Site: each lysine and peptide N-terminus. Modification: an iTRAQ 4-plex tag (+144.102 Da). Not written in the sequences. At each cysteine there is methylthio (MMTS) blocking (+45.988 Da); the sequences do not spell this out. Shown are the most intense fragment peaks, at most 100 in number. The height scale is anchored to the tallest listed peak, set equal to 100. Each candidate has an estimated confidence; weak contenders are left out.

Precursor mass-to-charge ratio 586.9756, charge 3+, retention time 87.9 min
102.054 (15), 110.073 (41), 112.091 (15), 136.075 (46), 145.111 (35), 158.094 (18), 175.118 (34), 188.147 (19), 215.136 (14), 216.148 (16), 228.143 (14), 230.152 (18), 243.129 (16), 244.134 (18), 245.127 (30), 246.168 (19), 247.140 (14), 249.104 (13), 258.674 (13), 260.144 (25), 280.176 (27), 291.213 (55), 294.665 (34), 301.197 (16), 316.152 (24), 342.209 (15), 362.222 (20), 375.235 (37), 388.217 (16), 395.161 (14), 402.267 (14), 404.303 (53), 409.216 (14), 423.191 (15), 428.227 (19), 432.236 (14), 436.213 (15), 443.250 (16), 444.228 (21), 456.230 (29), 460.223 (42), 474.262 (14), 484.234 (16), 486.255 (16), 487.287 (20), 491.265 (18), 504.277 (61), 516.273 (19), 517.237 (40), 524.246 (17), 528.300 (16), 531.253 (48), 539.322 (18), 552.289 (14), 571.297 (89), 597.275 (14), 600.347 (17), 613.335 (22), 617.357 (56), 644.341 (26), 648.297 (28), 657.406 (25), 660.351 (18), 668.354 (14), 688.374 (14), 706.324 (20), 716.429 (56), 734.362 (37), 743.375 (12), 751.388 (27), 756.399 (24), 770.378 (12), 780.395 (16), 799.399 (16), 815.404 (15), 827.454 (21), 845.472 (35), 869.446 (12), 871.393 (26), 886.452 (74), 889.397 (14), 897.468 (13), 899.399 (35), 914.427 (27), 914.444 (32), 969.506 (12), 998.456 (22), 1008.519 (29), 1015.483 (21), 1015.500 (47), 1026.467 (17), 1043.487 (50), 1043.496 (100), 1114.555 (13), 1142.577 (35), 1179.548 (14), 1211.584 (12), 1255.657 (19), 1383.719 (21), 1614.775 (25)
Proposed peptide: ATRDYYEVLEISR (0.99)
PTMs: only the fixed ones; Calculated mass: 1757.9070 Da; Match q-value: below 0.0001; From protein: Chaperone protein DnaJ (dnaJ, B5ENA2); Species: Acidithiobacillus ferrooxidans; Stretches of unproven order: T2-D4, I11-S12
Ions assigned:
102.05 imm(E)
136.08 imm(Y)
158.09 y1-17
175.12 y1
216.15 b1
228.14 b3-18(2+)
244.13 y4-17(2+)
245.13 y2-17
294.67 b4(2+)
375.24 y3
443.25 int(LEIS)
504.28 y4
571.30 b4-17
617.36 y5
716.43 y6
734.36 b5-17
751.39 b5
827.45 y7-18
845.47 y7
886.45 a6
914.44 b6
1008.52 y8
1015.50 a7
1026.47 b7-17
1043.49 b7
1142.58 b8
1255.66 b9

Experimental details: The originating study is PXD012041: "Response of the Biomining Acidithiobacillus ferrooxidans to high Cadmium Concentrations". The sample was prepared from Acidithiobacillus ferrooxidans ATCC 53993. Cells washed, sonicated; proteins precipitated, reduced (TCEP), alkylated (MMTS), trypsin-digested, iTRAQ 4-plex labelled (114 control, 115 adapted 100 mM CdSO4, 116 75 mM CdSO4 shock), pooled; nanoLC C18 250 min gradient, TripleTOF 5600 IDA. Sample conditions: strain: ATCC 53993; material: cells; itraq mix: control (114), adapted to 100 mM CdSO4 (115), 60 min shock in 75 mM CdSO4 (116). Peptides were produced with trypsin as the protease. These spectra were measured on TripleTOF 5600.